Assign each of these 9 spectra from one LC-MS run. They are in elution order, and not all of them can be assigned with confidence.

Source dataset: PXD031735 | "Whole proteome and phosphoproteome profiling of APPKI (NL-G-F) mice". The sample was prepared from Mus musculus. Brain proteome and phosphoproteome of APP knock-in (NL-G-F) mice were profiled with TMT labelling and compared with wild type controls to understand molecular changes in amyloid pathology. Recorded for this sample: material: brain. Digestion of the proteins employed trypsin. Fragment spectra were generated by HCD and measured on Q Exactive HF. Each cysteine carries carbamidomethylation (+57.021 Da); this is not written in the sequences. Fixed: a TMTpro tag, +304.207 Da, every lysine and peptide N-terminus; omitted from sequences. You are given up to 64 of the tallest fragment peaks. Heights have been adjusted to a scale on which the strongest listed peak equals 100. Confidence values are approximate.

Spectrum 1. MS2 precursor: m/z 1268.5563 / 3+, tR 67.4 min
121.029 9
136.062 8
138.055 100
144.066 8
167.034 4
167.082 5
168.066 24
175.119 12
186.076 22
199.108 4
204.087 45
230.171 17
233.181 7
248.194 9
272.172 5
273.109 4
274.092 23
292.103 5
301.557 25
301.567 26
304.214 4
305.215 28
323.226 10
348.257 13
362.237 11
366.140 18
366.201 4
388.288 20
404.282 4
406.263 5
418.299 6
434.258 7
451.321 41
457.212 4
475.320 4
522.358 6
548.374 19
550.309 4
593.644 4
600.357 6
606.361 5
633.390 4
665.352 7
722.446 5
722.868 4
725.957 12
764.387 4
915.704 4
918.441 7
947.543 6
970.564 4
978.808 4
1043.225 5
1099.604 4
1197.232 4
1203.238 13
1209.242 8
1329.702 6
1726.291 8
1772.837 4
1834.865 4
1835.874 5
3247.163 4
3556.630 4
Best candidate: GLMAGGRPEGQYS(+79.97)EDEDT(+79.97)DTEEYREAK selected as M+2
Chance of being right: 65%
Other possibilities: GLMAGGRPEGQY(+79.97)SEDEDT(+79.97)DTEEYREAK selected as M+2 - 20%
These differ only in where the modification sits.
Labelled peaks for the leading candidate: 451.321 [y1], 522.358 [y2], 970.564 [y5], 1099.604 [y6], 550.309 [y6++], 1329.702 [y8], 665.352 [y8++], 722.868 [y9++], 362.237 [b1], 475.320 [b2], 606.361 [b3], 947.543 [b7], 633.390 [y3-H2O], 764.387 [y10-H3PO4++], 1834.865 [b15-H3PO4], 305.215 [whole tag], 1835.874 [b15-H3PO4 M+1]

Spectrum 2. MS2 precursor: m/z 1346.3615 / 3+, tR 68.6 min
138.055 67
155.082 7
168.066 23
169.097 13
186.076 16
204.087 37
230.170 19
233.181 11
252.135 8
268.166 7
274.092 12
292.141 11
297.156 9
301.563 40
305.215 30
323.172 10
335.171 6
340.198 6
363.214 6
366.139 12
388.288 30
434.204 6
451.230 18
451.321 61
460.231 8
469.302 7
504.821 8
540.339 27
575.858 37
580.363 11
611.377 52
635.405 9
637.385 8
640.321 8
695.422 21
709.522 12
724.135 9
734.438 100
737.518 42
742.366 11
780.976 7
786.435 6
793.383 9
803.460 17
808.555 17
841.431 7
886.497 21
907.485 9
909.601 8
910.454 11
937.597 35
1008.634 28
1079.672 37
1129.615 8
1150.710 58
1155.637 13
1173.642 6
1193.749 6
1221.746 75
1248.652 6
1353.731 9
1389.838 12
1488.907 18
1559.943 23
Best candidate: KAEAAAAPAVAPGPAQPGHVS(+79.97)PTPATTS(+79.97)PGEK selected as M+1
Chance of being right: 60%
Other possibilities: KAEAAAAPAVAPGPAQPGHVSPT(+79.97)PATTS(+79.97)PGEK selected as M+1 - 30%
These differ only in where the modification sits.
Labelled peaks for the leading candidate: 451.321 [y1], 580.363 [y2], 637.385 [y3], 734.438 [y4], 737.518 [b1], 808.555 [b2], 937.597 [b3], 469.302 [b3++], 1008.634 [b4], 504.821 [b4++], 1079.672 [b5], 540.339 [b5++], 1150.710 [b6], 575.858 [b6++], 1221.746 [b7], 611.377 [b7++], 1389.838 [b9], 695.422 [b9++], 1488.907 [b10], 1559.943 [b11], 803.460 [y5-H3PO4], 1173.642 [y9-H3PO4], 709.522 [a1], 909.601 [a3], 1193.749 [a7], 155.082 [internal-PG], 169.097 [internal-AP], 252.135 [internal-PGP], 268.166 [internal-PAV], 292.141 [internal-PGH], 297.156 [internal-PAQ], 323.172 [internal-APGP], 451.230 [internal-PGPAQ], 305.215 [whole tag]

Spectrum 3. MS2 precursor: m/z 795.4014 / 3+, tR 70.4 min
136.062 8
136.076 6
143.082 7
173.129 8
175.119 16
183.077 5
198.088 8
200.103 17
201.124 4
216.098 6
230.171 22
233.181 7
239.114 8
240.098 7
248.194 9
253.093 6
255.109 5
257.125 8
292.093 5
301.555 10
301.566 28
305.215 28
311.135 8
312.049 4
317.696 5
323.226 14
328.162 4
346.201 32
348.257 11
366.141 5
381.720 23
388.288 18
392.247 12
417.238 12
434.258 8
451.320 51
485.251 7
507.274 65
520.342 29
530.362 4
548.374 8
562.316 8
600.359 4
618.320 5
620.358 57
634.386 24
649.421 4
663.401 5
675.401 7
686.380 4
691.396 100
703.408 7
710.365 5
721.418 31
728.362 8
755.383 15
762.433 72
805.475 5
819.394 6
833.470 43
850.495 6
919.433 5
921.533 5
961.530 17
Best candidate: SDIAAAQQSGMSLSNS(+79.97)K selected as M+1
Chance of being right: 99%
Other possibilities: none close
Labelled peaks: 451.320 [y1], 618.320 [y2], 819.394 [y4], 392.247 [b1], 507.274 [b2], 620.358 [b3], 691.396 [b4], 762.433 [b5], 833.470 [b6], 961.530 [b7], 520.342 [y2-H3PO4], 634.386 [y3-H3PO4], 317.696 [y3-H3PO4++], 721.418 [y4-H3PO4], 921.533 [y6-H3PO4], 663.401 [a4], 805.475 [a6], 143.082 [internal-AA], 173.129 [internal-SL-CO], 198.088 [internal-QS-H2O], 200.103 [internal-AQ], 201.124 [internal-SL], 216.098 [internal-QS], 257.125 [internal-QQ], 328.162 [internal-AQQ], 305.215 [whole tag]

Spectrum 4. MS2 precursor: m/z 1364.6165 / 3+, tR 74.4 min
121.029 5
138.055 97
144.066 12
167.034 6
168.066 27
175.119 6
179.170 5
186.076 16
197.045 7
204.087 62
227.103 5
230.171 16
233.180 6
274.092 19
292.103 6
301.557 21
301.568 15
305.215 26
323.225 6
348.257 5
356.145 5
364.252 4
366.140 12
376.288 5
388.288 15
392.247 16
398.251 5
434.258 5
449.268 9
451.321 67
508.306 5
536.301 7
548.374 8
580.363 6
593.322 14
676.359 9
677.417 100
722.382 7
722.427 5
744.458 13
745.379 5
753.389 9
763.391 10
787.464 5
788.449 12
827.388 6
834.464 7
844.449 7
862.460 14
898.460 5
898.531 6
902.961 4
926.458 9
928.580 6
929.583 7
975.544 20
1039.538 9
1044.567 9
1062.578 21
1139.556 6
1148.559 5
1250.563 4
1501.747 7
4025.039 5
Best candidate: SGSGM(+15.99)SVIS(+79.97)SSSVDQRLPEEPSS(+79.97)EDEQQPEK selected as M+1
Chance of being right: 5%
Other possibilities: SGSGM(+15.99)SVISS(+79.97)SSVDQRLPEEPSS(+79.97)EDEQQPEK selected as M+1 - 5%; SGSGM(+15.99)SVIS(+79.97)S(+79.97)SSVDQRLPEEPSSEDEQQPEK selected as M+1 - 5%; SGSGM(+15.99)SVIS(+79.97)SSSVDQRLPEEPS(+79.97)SEDEQQPEK selected as M+1 - 5%
These differ only in where the modification sits.
Labelled peaks for the leading candidate: 451.321 [y1], 580.363 [y2], 677.417 [y3], 1062.578 [y6], 392.247 [b1], 449.268 [b2], 536.301 [b3], 593.322 [b4], 827.388 [b6], 926.458 [b7], 1039.538 [b8], 787.464 [y4-H2O], 788.449 [y4-NH3], 1044.567 [y6-H2O], 676.359 [b5-CH4SO], 763.391 [b6-CH4SO], 862.460 [b7-CH4SO], 975.544 [b8-CH4SO], 364.252 [a1], 508.306 [a3], 898.460 [a7], 356.145 [internal-PEE], 398.251 [internal-QRL], 305.215 [whole tag]

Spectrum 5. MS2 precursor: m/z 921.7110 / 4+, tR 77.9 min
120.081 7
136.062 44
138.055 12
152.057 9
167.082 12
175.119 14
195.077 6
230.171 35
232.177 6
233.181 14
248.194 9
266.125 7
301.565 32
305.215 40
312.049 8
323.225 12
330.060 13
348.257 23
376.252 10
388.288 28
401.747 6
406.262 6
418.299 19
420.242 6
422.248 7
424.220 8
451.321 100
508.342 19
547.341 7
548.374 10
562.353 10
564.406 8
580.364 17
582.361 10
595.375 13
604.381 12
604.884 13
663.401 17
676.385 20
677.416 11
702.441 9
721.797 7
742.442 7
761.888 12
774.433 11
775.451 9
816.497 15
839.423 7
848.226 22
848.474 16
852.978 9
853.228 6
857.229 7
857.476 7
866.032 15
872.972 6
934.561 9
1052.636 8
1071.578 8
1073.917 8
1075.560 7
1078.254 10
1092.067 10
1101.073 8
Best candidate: LEEVKPVVEVHHQS(+79.97)EQES(+79.97)S(+79.97)GRK
Chance of being right: 75%
Other possibilities: none close
Labelled peaks: 451.321 [y1], 418.299 [b1], 547.341 [b2], 676.385 [b3], 775.451 [b4], 604.381 [b5++], 702.441 [b7++], 816.497 [b9++], 866.032 [b10++], 934.561 [b11++], 595.375 [b5-H2O++], 305.215 [whole tag], 604.884 [b5++ M+1]

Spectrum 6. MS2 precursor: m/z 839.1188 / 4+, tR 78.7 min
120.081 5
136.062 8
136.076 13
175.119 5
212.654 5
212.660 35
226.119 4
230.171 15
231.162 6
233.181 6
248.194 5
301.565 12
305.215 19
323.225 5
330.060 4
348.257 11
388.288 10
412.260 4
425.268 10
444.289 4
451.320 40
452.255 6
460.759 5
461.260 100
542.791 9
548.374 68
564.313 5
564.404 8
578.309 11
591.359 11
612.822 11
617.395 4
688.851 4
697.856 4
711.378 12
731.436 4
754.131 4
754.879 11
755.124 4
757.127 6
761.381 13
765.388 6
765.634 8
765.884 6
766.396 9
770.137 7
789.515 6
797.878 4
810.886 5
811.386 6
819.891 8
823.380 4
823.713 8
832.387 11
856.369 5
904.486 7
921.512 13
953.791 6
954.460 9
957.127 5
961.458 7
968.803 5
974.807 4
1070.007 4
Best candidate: RFPTDYAS(+79.97)TS(+79.97)EDEFGSNRNS(+79.97)PK
Chance of being right: 40%
Other possibilities: RFPTDYAS(+79.97)T(+79.97)SEDEFGSNRNS(+79.97)PK - 30%; RFPTDYAS(+79.97)TSEDEFGS(+79.97)NRNS(+79.97)PK - 10%
These differ only in where the modification sits.
Labelled peaks for the leading candidate: 451.320 [y1], 548.374 [y2], 231.162 [b1++], 921.512 [b5], 461.260 [b5++], 542.791 [b6++], 578.309 [b7++], 617.395 [y3-H3PO4], 731.436 [y4-H3PO4], 711.378 [y10-H3PO4++], 591.359 [b2-NH3], 904.486 [b5-NH3], 452.255 [b5-H2O++], 612.822 [b8-H3PO4++], 120.081 [imm(F)], 136.076 [imm(Y)], 305.215 [whole tag]

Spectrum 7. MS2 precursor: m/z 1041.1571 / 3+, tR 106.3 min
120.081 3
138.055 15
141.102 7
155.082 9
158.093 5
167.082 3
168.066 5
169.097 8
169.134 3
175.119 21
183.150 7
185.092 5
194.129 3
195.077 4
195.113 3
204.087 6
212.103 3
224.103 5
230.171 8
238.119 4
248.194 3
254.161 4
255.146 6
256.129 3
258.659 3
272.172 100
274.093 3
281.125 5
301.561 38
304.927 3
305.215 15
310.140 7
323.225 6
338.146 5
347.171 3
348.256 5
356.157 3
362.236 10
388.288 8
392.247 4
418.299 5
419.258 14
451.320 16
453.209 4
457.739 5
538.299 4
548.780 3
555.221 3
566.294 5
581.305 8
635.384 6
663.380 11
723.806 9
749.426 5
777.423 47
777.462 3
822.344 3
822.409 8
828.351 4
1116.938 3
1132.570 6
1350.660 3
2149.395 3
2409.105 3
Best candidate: GGPFNPGSGGPLPASS(+79.97)PSSFDGPSPPDPR selected as M+2
Chance of being right: 35%
Other possibilities: GGPFNPGSGGPLPASSPSS(+79.97)FDGPSPPDPR selected as M+2 - 25%; GGPFNPGSGGPLPASSPS(+79.97)SFDGPSPPDPR selected as M+2 - 15%; GGPFNPGSGGPLPAS(+79.97)SPSSFDGPSPPDPR selected as M+2 - 10%
These differ only in where the modification sits.
Labelled peaks for the leading candidate: 175.119 [y1], 272.172 [y2], 581.305 [y5], 822.409 [y8], 362.236 [b1], 419.258 [b2], 663.380 [b4], 777.423 [b5], 1132.570 [b10], 158.093 [y1-NH3], 254.161 [y2-H2O], 255.146 [y2-NH3], 635.384 [a4], 749.426 [a5], 141.102 [internal-PA-CO], 155.082 [internal-GP], 167.082 [internal-PS-H2O], 169.097 [internal-PA], 185.092 [internal-PS], 195.113 [internal-PP], 212.103 [internal-NP], 238.119 [internal-PAS-H2O], 256.129 [internal-PAS], 310.140 [internal-PPD], 356.157 [internal-NPGS], 453.209 [internal-PGSGGP], 120.081 [imm(F)], 305.215 [whole tag]

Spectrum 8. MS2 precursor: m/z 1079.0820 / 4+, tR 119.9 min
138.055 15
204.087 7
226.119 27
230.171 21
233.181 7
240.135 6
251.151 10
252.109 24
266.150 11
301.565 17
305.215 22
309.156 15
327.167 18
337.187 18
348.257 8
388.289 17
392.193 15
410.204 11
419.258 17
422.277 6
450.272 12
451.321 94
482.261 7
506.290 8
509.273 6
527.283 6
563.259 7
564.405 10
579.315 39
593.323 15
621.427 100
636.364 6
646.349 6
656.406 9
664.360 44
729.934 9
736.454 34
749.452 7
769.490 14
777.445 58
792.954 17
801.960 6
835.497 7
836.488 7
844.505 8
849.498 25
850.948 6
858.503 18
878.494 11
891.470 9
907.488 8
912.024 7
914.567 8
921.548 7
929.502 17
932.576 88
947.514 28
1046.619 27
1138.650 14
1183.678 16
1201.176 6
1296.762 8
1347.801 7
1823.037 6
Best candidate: NSSAITS(+79.97)PKGS(+79.97)LPPAALEPQTTVIHNPVDGIK selected as M+1
Chance of being right: 98%
Other possibilities: none close
Labelled peaks: 451.321 [y1], 564.405 [y2], 621.427 [y3], 736.454 [y4], 932.576 [y6], 1046.619 [y7], 1183.678 [y8], 1296.762 [y9], 1823.037 [y14], 912.024 [y14++], 1201.176 [y20++], 419.258 [b1], 506.290 [b2], 593.323 [b3], 664.360 [b4], 777.445 [b5], 878.494 [b6], 914.567 [y6-H2O], 646.349 [b4-H2O], 947.514 [b7-H3PO4], 850.948 [b11-H3PO4++], 907.488 [b12-H3PO4++], 636.364 [a4], 749.452 [a5], 226.119 [internal-PQ], 240.135 [internal-PAA], 251.151 [internal-IH], 252.109 [internal-HN], 266.150 [internal-PPA], 309.156 [internal-PQT-H2O], 327.167 [internal-PQT], 337.187 [internal-PPAA], 450.272 [internal-PPAAL], 482.261 [internal-PAALE], 527.283 [internal-PQTTV], 579.315 [internal-PPAALE], 305.215 [whole tag]

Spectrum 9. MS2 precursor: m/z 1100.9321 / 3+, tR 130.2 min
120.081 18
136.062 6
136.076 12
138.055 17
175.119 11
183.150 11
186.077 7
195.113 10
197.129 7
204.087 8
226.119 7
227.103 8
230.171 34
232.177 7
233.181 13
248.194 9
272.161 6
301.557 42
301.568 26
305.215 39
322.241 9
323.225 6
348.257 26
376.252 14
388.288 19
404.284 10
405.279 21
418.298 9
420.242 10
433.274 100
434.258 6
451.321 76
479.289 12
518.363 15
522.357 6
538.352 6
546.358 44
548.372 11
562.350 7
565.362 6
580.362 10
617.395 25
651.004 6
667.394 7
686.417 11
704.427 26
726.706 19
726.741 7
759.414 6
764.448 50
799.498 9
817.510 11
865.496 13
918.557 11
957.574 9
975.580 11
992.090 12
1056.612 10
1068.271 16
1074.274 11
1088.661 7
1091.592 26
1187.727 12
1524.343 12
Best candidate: QIASLTGLVQS(+79.97)ALLRGSEPETPSEK selected as M+1
Chance of being right: 65%
Other possibilities: QIASLTGLVQSALLRGS(+79.97)EPETPSEK selected as M+1 - 30%
These differ only in where the modification sits.
Labelled peaks for the leading candidate: 451.321 [y1], 580.362 [y2], 667.394 [y3], 764.448 [y4], 865.496 [y5], 1091.592 [y7], 433.274 [b1], 546.358 [b2], 617.395 [b3], 704.427 [b4], 817.510 [b5], 918.557 [b6], 975.580 [b7], 1088.661 [b8], 1187.727 [b9], 562.350 [y2-H2O], 686.417 [b4-H2O], 799.498 [b5-H2O], 957.574 [b7-H2O], 405.279 [a1], 518.363 [a2], 227.103 [internal-EP], 272.161 [internal-IAS], 305.215 [whole tag]